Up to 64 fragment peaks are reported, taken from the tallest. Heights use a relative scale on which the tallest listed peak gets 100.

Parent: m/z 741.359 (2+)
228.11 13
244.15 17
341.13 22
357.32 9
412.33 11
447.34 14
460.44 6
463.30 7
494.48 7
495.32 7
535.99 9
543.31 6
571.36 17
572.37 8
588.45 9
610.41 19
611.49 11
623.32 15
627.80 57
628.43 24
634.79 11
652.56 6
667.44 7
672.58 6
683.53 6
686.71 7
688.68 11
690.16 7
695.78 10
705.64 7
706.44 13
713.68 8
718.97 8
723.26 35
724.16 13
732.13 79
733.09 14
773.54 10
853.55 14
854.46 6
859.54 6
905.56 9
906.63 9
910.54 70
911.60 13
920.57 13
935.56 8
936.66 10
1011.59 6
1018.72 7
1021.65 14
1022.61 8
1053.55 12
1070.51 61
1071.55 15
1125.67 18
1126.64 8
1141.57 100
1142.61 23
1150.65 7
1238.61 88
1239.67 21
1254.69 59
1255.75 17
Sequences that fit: {"(cam)-GIIAC(cam)GDDEHLPK": "70%", "other": "30%"}
Measured neutral mass: 1480.703 Da
Ions assigned:
228.11 b2
244.15 y2
341.13 b3
357.32 y3
412.33 b4
494.48 y4
535.99 y9^2
571.36 y10^2
623.32 y5
627.80 y11^2
732.13 prec-H2O^2
853.55 y7
854.46 y7 iso1
859.54 b8
910.54 y8
911.60 y8 iso1
1053.55 y9-NH3
1070.51 y9
1071.55 y9 iso1
1125.67 b10
1126.64 b10 iso1
1141.57 y10
1142.61 y10 iso1
1238.61 b11
1239.67 b11 iso1
1254.69 y11
1255.75 y11 iso1

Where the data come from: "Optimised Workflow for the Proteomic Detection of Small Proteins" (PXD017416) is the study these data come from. The sample under study is from Bacillus subtilis subsp. subtilis str. 168. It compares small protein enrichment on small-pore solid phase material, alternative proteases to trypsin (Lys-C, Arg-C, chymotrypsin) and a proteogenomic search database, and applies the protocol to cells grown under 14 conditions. Experimental condition: strain: 168 trp+; material: cells; extract: trypsin digest; method: LTQ Orbitrap Elite, CID. Proteins were cut into peptides with trypsin. The technique used to fragment the peptides was CID. Fragment m/z values are accurate only to about 0.5.